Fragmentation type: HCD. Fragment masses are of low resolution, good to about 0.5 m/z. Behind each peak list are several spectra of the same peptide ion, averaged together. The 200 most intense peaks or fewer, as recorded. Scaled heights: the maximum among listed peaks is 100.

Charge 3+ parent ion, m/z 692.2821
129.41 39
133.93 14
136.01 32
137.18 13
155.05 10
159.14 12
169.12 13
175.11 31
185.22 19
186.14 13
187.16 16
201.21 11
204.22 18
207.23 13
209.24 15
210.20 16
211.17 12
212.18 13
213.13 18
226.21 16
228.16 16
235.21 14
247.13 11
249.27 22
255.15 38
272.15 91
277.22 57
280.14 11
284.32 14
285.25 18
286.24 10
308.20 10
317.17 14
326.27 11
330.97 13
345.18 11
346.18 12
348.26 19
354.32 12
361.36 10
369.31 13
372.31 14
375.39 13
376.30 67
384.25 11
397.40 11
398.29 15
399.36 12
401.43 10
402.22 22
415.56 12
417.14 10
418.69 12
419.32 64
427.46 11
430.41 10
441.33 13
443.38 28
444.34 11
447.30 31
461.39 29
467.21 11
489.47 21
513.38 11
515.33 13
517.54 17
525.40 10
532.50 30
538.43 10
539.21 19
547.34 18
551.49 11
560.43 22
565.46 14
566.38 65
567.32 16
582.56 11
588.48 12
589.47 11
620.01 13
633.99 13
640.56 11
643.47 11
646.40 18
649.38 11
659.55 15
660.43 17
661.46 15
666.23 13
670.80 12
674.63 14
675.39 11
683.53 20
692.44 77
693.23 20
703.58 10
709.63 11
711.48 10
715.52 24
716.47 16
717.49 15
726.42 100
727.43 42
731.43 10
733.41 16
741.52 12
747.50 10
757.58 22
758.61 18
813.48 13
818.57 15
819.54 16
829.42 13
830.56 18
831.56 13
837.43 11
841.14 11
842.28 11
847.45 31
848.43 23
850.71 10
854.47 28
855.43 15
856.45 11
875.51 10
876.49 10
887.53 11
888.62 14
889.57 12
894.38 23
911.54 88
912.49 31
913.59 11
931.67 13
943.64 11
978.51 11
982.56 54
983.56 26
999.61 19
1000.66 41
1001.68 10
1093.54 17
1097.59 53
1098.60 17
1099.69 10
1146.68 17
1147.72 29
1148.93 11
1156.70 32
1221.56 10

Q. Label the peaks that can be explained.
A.
175.11 y1
272.15 y2
419.32 y3
566.38 y4
726.42 y5
854.47 y6
911.54 y7
982.56 y8
1097.59 y9
715.52 y12++
235.21 b2
372.31 b3
646.40 b5
733.41 b6
847.45 b7
978.51 b8
1093.54 b9
547.34 b9++
1221.56 b11
837.43 y6-NH3
207.23 a2
567.32 y4 13C
727.43 y5 13C
855.43 y6 13C
912.49 y7 13C
983.56 y8 13C
1098.60 y9 13C

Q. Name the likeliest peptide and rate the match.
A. FSHC(+57.02)NSNMDAGQC(+57.02)FFPR
ID confidence: 99%

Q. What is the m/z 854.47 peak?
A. Peak m/z 854.47 -> y6: the last 6 residues (QCFFPR), charge 1+.

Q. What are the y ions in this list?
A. y1, y2, y3, y4, y5, y6, y7, y8, y9 and y12.

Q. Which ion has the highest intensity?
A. The annotation at m/z 726.42 is y5, which stands for the last 5 residues (CFFPR), charge 1+.